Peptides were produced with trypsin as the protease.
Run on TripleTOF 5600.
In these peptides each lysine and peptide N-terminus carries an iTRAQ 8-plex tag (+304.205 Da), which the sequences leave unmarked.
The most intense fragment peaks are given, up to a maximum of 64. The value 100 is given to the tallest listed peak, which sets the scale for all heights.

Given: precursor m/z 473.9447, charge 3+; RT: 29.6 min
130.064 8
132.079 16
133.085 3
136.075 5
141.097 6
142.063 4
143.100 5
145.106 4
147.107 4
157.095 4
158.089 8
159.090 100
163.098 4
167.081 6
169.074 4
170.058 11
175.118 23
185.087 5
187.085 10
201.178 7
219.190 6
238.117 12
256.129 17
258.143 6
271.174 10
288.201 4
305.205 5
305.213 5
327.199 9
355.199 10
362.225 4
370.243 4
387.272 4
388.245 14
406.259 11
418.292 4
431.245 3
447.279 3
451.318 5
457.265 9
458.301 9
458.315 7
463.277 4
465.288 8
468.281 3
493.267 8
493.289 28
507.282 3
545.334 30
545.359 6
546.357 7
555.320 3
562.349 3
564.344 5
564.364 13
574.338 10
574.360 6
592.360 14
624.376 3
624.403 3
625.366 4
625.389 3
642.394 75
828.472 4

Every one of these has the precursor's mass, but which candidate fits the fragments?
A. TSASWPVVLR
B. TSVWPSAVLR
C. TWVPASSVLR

Candidate B.

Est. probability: 99%
Labelled peaks: 159.090 imm W, 642.394 y6, 545.334 y5, 493.289 b2, 175.118 y1, 256.129 internal-PSA, 592.360 b3, 564.364 a3, 238.117 internal-PSA-H2O, 406.259 b1, 355.199 internal-PSAV, 271.174 y2-NH3, 458.315 y4, 574.360 b3-H2O, 258.143 internal-SAV, 305.213 intact tag, 387.272 y3, 625.366 y6-NH3, 370.243 y3-NH3, 828.472 y7, 288.201 y2, 624.376 y6-H2O, 468.281 internal-PSAVL